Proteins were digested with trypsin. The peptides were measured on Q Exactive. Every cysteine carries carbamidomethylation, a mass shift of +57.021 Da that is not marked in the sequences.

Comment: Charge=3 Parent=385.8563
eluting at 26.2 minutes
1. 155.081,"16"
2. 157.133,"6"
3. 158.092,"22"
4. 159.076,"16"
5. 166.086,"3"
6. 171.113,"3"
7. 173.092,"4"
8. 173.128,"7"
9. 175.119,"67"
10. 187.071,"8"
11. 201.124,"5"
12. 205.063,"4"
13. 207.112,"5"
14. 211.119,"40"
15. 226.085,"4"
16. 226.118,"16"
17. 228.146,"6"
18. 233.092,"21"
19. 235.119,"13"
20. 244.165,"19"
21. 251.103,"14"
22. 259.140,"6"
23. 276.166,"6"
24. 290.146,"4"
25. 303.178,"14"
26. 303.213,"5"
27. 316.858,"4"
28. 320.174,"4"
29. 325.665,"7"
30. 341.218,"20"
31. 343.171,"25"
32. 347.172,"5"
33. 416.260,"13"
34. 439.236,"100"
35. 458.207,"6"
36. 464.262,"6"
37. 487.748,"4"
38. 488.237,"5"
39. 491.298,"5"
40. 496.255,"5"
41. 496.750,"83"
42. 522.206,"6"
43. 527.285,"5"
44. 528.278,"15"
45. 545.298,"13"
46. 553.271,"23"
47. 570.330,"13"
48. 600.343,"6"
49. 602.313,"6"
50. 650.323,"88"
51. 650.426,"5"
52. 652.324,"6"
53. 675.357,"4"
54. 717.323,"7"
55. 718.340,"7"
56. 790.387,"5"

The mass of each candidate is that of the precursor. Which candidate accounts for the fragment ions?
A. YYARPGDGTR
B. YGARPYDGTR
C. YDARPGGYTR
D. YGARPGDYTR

YDARPGGYTR, labeled C. b and y ions matched in the spectrum: 3 for A, 3 for B, 8 for C and 6 for D.

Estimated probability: 99%
Explained peaks:
internal-PG 155.081
y1-NH3 158.092
internal-DA-CO 159.076
y1 175.119
internal-DA 187.071
internal-AR 228.146
a2 251.103
y2-NH3 259.140
y2 276.166
y6++ 325.665
internal-DAR 343.171
y9-H2O++ 487.748
y9-NH3++ 488.237
y4 496.255
y9++ 496.750
y5 553.271
y6 650.323
b7 717.323